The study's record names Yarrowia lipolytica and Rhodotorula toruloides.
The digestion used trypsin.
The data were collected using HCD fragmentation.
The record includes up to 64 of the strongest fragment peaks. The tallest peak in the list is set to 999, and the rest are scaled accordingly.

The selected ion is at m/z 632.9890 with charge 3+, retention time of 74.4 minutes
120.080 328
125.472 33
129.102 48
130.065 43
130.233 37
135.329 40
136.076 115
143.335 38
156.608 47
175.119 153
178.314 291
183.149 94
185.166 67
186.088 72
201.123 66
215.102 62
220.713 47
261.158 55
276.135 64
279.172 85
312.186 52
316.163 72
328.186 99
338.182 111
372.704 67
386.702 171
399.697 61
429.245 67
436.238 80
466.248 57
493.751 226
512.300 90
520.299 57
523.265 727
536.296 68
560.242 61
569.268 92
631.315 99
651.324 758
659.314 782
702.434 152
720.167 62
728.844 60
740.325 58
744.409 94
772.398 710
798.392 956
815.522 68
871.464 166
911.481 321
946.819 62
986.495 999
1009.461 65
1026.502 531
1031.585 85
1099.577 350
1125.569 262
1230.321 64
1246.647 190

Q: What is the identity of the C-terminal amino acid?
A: Arginine, written R.

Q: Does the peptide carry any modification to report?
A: Nope.

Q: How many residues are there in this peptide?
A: 16 residues.

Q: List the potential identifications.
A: SRNDSVIVDLFQGQYR (confidence 0.99)

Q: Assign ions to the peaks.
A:
- 986.50: b9
- 798.39: y6
- 659.31: b6
- 651.32: y5
- 523.27: y4
- 772.40: b7
- 1026.50: y8
- 1099.58: b10
- 120.08: immonium F
- 911.48: y7
- 1125.57: y9
- 493.75: b9++
- 1246.65: b11
- 386.70: b7++
- 871.46: b8
- 175.12: y1
- 136.08: immonium Y
- 338.18: y2
- 631.32: a6
- 328.19: internal-IVD
- 436.24: b8++
- 186.09: internal-QG
- 276.14: internal-FQ
- 215.10: internal-VD
- 399.70: y6++
- 560.24: b5

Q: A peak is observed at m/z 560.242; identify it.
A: That's b5 at m/z 560.242, in other words the first 5 residues (SRNDS), charge 1+.

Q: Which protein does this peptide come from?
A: ubiquitinyl hydrolase 1 (FGENESH: predicted gene_1.391, A0A0K3C7S1, Rhodotorula toruloides), residues 620 to 635; it is shared, with other genes numbering 2.